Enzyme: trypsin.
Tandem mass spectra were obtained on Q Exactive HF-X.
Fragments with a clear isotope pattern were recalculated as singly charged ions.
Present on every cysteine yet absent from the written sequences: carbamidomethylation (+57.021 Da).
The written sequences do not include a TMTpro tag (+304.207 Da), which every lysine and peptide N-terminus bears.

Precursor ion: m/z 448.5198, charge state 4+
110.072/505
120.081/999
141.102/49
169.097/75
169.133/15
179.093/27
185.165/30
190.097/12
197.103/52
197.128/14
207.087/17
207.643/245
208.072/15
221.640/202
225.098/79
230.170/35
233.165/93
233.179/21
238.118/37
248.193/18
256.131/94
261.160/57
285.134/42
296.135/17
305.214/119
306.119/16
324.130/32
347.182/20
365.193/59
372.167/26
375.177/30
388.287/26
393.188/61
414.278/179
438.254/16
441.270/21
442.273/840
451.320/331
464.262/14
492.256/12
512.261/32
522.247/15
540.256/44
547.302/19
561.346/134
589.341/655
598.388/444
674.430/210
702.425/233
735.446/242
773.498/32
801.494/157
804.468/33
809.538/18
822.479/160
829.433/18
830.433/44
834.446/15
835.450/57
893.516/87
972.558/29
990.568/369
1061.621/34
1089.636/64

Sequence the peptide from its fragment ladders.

Given a precursor m/z of 448.5198 and a charge of 4+, the neutral mass equals 1790.050 Da.

In the y series, reading runs from the C-terminus and begins at water plus a proton (19.018):
y1 451.320: +432.302 = K(+304.21)
y2 598.388: +147.068 = F
y3 735.446: +137.058 = H
y4 822.479: +87.033 = S
y5 893.516: +71.037 = A
y6 990.568: +97.052 = P
y7 1089.636: +99.068 = V
From the final y ion to the whole peptide (MH+): 701.42 = a gap of unknown composition

Take a proton (1.007) as the start and read the b series from the N-terminus:
b1 442.273: +441.266 = H with the terminal +304.21
b2 589.341: +147.068 = F
b3 702.425: +113.084 = L/I
b4 801.494: +99.069 = V

HFIVPASHFK matches; calculated mass 1790.049 Da. The steps do not tell L from I, so the letters chosen there are not shown by the ladders.

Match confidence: 99%
Assignments: imm F = 120.081, b1 = 442.273, b2 = 589.341, imm H = 110.072, y2 = 598.388, y6 = 990.568, y1 = 451.320, y3 = 735.446, b3 = 702.425, a3 = 674.430, b1²⁺ = 221.640, a1 = 414.278, y4 = 822.479, b4 = 801.494, a2 = 561.346, cleaved tag = 305.214, PAS internal = 256.131, FI-CO internal = 233.165, y5 = 893.516, SH internal = 225.098, PA internal = 169.097, y7 = 1089.636, PASH internal = 393.188, FI internal = 261.160, SH-CO internal = 197.103, PA-CO internal = 141.102, PASHF internal = 540.256, HF internal = 285.134, PAS-H2O internal = 238.118, y4-H2O = 804.468, a4 = 773.498, y6-H2O = 972.558, SHF internal = 372.167, SH-H2O internal = 207.087, ASH internal = 296.135, y5-H2O²⁺ = 438.254, VP-CO internal = 169.133, VP internal = 197.128